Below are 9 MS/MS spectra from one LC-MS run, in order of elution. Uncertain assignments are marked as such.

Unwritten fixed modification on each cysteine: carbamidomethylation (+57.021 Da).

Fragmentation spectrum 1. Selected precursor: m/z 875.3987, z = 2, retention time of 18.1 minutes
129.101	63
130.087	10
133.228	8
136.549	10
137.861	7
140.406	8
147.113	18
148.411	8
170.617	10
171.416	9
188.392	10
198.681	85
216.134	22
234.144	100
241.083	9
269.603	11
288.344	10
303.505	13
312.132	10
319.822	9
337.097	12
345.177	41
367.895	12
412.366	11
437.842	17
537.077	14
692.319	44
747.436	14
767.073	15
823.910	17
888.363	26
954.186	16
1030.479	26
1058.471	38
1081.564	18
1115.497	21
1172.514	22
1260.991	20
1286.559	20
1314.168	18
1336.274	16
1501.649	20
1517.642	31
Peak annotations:
- y1 +K, 147.113
- y2 +S, 234.144
- y7, 692.319
- b7, 888.363
- b9 +GL, 1058.471
- b10 +G, 1115.497
- b11 +G, 1172.514
- b12 +N, 1286.559
- y1-H2O, 129.101
- y1-NH3, 130.087
- y2-H2O, 216.134
- y3-H2O, 345.177
- a9, 1030.479
Candidates, best first:
1. ETERNEEGLGGNTESK (0.90)

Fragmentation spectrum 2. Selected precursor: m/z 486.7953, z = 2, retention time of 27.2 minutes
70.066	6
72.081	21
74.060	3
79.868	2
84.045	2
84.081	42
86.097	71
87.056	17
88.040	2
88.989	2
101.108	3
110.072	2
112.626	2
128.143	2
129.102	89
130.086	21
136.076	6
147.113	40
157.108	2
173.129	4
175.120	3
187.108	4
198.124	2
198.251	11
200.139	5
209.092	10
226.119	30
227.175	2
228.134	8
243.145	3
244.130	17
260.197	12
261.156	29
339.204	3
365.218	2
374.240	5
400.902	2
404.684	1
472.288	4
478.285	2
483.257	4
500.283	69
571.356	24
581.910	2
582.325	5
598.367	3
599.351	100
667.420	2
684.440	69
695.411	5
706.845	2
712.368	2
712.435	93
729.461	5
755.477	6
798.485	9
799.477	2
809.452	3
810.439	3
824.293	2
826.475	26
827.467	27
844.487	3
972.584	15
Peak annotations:
- y1 +K, 147.113
- y2 +N, 261.156
- y3 +L, 374.240
- b4, 500.283
- b5 +V, 599.351
- b6 +L, 712.435
- b7 +N, 826.475
- y1-H2O, 129.102
- y1-NH3, 130.086
- y2-H2O, 243.145
- y2-NH3, 244.130
- b4-NH3, 483.257
- b5-NH3, 582.325
- b6-NH3, 695.411
- b7-NH3, 809.452
- a4, 472.288
- a5, 571.356
- a6, 684.440
- a7, 798.485
- p-NH3++, 478.285
- p, 972.584
- int. LN-CO, 200.139
- int. LN, 228.134
- imm(V), 72.081
- imm(T), 74.060
- imm(E-H2O), 84.045
- imm(K-NH3), 84.081
- imm(L/I), 86.097
- imm(N), 87.056
- imm(K), 101.108
Candidates, best first:
1. RLTEVLNK (0.98)

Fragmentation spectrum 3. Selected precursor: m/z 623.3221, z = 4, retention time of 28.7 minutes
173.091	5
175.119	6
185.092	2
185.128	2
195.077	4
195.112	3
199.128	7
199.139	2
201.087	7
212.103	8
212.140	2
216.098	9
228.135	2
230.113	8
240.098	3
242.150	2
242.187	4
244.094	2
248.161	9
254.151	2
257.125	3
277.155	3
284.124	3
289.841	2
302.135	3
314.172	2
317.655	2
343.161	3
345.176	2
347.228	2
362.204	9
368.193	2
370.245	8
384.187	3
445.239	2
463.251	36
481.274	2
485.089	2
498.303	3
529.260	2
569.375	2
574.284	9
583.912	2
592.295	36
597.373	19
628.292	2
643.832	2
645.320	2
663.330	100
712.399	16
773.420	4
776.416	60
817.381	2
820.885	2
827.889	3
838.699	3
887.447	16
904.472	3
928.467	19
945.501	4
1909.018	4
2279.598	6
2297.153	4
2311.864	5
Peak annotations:
- y2 +TK, 248.161
- y3 +N, 362.204
- y4 +T, 463.251
- y5 +E, 592.295
- y6 +A, 663.330
- y7 +L, 776.416
- y8 +Q, 904.472
- b2 +KI, 242.187
- b3 +Q, 370.245
- b4 +Q, 498.303
- b5 +V, 597.373
- b6 +D, 712.399
- b8 +TD, 928.467
- b11++ +KET, 643.832
- y3-NH3, 345.176
- y3-NH3++, 173.091
- y4-H2O, 445.239
- y5-H2O, 574.284
- y6-H2O, 645.320
- y8-NH3, 887.447
- b4-NH3, 481.274
- a5, 569.375
- int. LA, 185.128
- int. AE, 201.087
- int. QT-H2O, 212.103
- int. TN, 216.098
- int. QV, 228.135
- int. QT, 230.113
- int. IQ, 242.150
- int. QQ, 257.125
- int. ETA-H2O, 284.124
- int. ETA, 302.135
- int. LAE, 314.172
- int. QVD, 343.161
Candidates, best first:
1. KIQQVDTDKETAQTQLAETNTK (0.99)

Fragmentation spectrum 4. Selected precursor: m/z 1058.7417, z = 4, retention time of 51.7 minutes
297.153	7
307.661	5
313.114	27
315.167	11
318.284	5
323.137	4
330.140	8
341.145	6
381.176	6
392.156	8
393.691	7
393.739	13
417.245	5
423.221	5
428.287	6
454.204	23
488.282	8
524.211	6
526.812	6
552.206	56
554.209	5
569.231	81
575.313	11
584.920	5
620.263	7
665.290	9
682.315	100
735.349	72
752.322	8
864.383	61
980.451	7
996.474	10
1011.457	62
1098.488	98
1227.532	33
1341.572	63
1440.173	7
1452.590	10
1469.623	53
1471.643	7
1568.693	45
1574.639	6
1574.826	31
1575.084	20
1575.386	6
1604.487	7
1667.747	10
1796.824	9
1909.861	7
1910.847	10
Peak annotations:
- y3 +ELR, 417.245
- y4 +A, 488.282
- y5 +S, 575.313
- y6 +C, 735.349
- y7 +E, 864.383
- y8 +F, 1011.457
- y9 +S, 1098.488
- y10 +E, 1227.532
- y11 +N, 1341.572
- y12 +Q, 1469.623
- y13 +V, 1568.693
- y16 +DQV, 1910.847
- b3 +(-17.03)-QQT, 341.145
- b5 +NN, 569.231
- b6 +I, 682.315
- b9 +SNI, 996.474
- y12-NH3, 1452.590
- b3-H2O, 323.137
- b5-NH3, 552.206
- b6-NH3, 665.290
- b7-NH3, 752.322
- int. NIS-H2O, 297.153
- int. NIS, 315.167
- int. TNN, 330.140
Candidates, best first:
1. (-17.03)-QQTNNISNIQSSGTVGEKDSIHDQVVQNESFECSAELR (0.90)

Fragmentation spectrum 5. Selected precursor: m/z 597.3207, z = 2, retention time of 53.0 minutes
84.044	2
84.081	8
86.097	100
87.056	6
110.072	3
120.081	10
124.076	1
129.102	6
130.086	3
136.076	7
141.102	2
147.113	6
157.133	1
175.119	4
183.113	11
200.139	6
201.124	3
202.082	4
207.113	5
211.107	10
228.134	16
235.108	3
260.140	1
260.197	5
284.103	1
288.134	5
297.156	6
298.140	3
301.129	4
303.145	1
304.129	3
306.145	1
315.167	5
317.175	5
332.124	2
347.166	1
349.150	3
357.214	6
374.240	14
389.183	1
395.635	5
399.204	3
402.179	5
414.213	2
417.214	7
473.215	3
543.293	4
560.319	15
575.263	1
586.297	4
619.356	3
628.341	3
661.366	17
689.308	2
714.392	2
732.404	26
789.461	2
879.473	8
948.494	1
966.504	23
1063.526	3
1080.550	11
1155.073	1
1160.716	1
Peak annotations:
- y1 +K, 147.113
- y2 +L, 260.197
- y3 +N, 374.240
- y4 +W, 560.319
- y5 +T, 661.366
- y6 +A, 732.404
- y7 +F, 879.473
- y8 +S, 966.504
- y9 +N, 1080.550
- b2 +IN, 228.134
- b3 +S, 315.167
- y1-H2O, 129.102
- y1-NH3, 130.086
- y3-NH3, 357.214
- y4-NH3, 543.293
- y6-H2O, 714.392
- y8-H2O, 948.494
- y9-NH3, 1063.526
- b2-NH3, 211.107
- b3-H2O, 297.156
- b3-NH3, 298.140
- a2, 200.139
- int. NS, 202.082
- int. SF-CO, 207.113
- int. SF, 235.108
- int. TW-CO, 260.140
- int. TW, 288.134
- int. WN, 301.129
- int. SFA, 306.145
- int. NSF, 349.150
- int. TWN, 402.179
- int. WNL, 414.213
- int. ATWN, 473.215
- imm(K-NH3), 84.081
- imm(L/I), 86.097
- imm(N), 87.056
- imm(F), 120.081
Candidates, best first:
1. INSFATWNLK (0.99)

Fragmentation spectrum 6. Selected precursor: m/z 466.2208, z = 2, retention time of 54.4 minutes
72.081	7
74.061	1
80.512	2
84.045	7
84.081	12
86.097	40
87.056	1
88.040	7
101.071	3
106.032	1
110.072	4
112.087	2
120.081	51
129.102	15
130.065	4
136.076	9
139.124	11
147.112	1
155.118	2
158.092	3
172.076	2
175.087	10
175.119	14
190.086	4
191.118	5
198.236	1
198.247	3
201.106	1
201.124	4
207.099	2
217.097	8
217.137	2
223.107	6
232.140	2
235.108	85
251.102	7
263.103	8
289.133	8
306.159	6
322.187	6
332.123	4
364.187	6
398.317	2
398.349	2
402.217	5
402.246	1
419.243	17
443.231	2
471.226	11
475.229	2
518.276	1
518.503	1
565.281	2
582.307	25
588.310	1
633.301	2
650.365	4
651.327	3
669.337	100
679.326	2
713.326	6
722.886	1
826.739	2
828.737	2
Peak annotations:
- y1 +R, 175.119
- y2 +M, 306.159
- y3 +L, 419.243
- y4 +Y, 582.307
- y5 +S, 669.337
- b2 +DF, 263.103
- y1-NH3, 158.092
- y2-NH3, 289.133
- y3-NH3, 402.217
- y4-NH3, 565.281
- y5-H2O, 651.327
- b3-H2O, 332.123
- a1, 88.040
- a2, 235.108
- int. SY-CO, 223.107
- int. SY, 251.102
- int. SYL, 364.187
- imm(L/I), 86.097
- imm(R-NH3), 112.087
- imm(F), 120.081
- imm(Y), 136.076
Candidates, best first:
1. DFSYLMR (0.99)

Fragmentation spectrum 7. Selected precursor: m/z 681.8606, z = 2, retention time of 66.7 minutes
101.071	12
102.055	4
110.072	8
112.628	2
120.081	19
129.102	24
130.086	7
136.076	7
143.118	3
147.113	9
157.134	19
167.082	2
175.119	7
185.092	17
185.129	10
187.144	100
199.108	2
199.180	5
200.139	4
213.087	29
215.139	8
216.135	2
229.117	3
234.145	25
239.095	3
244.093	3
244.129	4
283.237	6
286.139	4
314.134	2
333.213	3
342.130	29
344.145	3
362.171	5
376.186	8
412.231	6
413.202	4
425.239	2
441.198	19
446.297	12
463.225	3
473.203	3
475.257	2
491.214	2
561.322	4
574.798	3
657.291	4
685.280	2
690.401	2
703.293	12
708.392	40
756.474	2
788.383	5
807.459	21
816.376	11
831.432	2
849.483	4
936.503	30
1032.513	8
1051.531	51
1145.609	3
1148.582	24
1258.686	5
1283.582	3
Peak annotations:
- y1 +K, 147.113
- y2 +S, 234.145
- y3 +V, 333.213
- y4 +L, 446.297
- y5 +D, 561.322
- y6 +F, 708.392
- y7 +V, 807.459
- y8 +E, 936.503
- y9 +D, 1051.531
- y10 +P, 1148.582
- y10++, 574.798
- b2 +TI, 215.139
- y1-H2O, 129.102
- y1-NH3, 130.086
- y2-H2O, 216.135
- a2, 187.144
- int. PD-CO, 185.092
- int. PD, 213.087
- int. EV, 229.117
- int. PDE, 342.130
- int. DEV, 344.145
- int. VFD, 362.171
- int. EVF, 376.186
- int. PDEV, 441.198
- int. VFDL, 475.257
- int. DEVF, 491.214
- int. PDEVFD, 703.293
- imm(E), 102.055
- imm(F), 120.081
Candidates, best first:
1. TIPDEVFDLVSK (0.99)

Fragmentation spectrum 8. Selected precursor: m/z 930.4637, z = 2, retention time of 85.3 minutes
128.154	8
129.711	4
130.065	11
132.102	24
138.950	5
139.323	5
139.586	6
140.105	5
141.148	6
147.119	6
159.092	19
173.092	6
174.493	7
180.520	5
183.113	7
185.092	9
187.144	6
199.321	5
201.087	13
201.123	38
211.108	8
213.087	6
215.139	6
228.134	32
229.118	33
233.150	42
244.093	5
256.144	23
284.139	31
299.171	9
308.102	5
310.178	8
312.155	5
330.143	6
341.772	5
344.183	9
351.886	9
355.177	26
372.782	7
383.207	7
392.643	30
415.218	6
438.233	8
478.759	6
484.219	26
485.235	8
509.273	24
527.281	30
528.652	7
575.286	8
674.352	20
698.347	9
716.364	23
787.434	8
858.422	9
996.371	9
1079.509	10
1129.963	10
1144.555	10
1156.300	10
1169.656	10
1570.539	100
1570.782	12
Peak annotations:
- y1 +L, 132.102
- y2 +T, 233.150
- y6, 716.364
- b2 +EV, 229.118
- b5 +VQA, 527.281
- b6 +F, 674.352
- b7 +L, 787.434
- b10 +NEN, 1144.555
- y2-H2O, 215.139
- y3-H2O, 344.183
- y4-H2O, 415.218
- y6-H2O, 698.347
- b2-H2O, 211.108
- b3-H2O, 310.178
- b4-H2O, 438.233
- b5-H2O, 509.273
- a2, 201.123
- int. VQA, 299.171
- int. PWA, 355.177
- int. PWAE, 484.219
- imm(W), 159.092
Candidates, best first:
1. EVVQAFLNENPWAETL (0.90)

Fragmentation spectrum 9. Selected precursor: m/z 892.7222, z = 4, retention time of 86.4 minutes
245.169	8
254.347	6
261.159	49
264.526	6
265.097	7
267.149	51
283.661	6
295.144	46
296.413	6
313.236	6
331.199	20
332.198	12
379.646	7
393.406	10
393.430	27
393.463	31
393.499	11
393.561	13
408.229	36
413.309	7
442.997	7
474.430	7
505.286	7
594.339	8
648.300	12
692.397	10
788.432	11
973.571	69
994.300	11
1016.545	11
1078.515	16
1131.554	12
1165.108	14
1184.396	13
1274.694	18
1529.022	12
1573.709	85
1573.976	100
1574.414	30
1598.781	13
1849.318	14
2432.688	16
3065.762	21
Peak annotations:
- y3 +SPK, 331.199
- y6 +VYV, 692.397
- y9 +PAI, 973.571
- y12 +ETA, 1274.694
- y21++, 1165.108
- b2 +LF, 261.159
- b3 +F, 408.229
- int. FAI, 332.198
Candidates, best first:
1. LFFAIADFDKAPGVFEFLHQETAPAIVYVSPK (0.60)

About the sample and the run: Sample: Schistosoma mansoni. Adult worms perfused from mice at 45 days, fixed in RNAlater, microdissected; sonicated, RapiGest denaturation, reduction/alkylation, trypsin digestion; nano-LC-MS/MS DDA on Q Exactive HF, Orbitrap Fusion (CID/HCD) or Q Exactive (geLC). Conditions of this sample: material: esophageal fragment; time: adult, 45 days after mouse infection. Cleaved with trypsin.